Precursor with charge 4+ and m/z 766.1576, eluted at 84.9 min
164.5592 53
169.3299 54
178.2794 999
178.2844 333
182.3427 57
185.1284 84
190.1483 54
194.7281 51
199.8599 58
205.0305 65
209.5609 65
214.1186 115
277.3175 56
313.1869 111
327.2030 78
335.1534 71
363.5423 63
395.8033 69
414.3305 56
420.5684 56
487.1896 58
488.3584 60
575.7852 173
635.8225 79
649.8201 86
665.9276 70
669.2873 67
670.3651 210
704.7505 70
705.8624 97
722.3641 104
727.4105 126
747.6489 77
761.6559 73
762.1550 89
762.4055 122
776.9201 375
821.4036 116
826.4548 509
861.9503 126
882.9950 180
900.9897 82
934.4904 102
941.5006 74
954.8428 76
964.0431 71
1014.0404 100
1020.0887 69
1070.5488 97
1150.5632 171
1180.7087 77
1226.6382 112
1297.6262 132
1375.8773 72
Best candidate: LADKTYELTDFIVNVLGVEDVGATLHTK (0.90)
Modifications: none
Error: -0.2 ppm
Backbone bonds with an ion: 13 of 27
Protein match: Lactate utilization protein A (lutA, O07020)
Taxon: Bacillus subtilis
Precursor neutral mass: 3060.601 Da
Stretches of unproven order: L1-A2, D3-E7, N14-V15, G17-V18, D20-V21, G22-K28
What each peak is: 185.1284 is b(2) | 214.1186 is int(VN) | 313.1869 is int(VNV) | 327.2030 is int(IVN) | 575.7852 is b(10)²⁺ | 670.3651 is y(13)²⁺ | 705.8624 is b(12)²⁺ | 727.4105 is y(7) | 761.6559 is p-H2O⁴⁺ | 776.9201 is y(15)²⁺ | 821.4036 is b(7) | 826.4548 is y(16)²⁺ | 861.9503 is b(15)²⁺ | 882.9950 is y(17)²⁺ | 934.4904 is b(8) | 941.5006 is y(9) | 1014.0404 is y(19)²⁺ | 1070.5488 is y(10) | 1150.5632 is b(10) | 1226.6382 is y(12) | 1297.6262 is b(11)

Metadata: The sample analysed here came from Bacillus subtilis subsp. subtilis str. 168. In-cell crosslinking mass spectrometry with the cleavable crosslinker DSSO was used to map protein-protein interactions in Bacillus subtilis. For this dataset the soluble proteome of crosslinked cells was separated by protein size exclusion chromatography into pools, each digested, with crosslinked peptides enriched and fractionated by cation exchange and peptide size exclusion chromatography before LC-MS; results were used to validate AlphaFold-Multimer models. Cells crosslinked in suspension with DSSO, lysed; soluble proteome fractionated by protein SEC into pools; tryptic digestion; crosslinked peptides enriched by SCX and separated by peptide SEC; Orbitrap Fusion Lumos or Q Exactive HF LC-MS/MS. Sample details: strain: 168; material: cells, soluble proteome; treatment: in-cell crosslinking with DSSO; extract: crosslinked peptides enriched by cation exchange and size exclusion chromatography. Digestion protease: trypsin. Instrument | Orbitrap Fusion Lumos.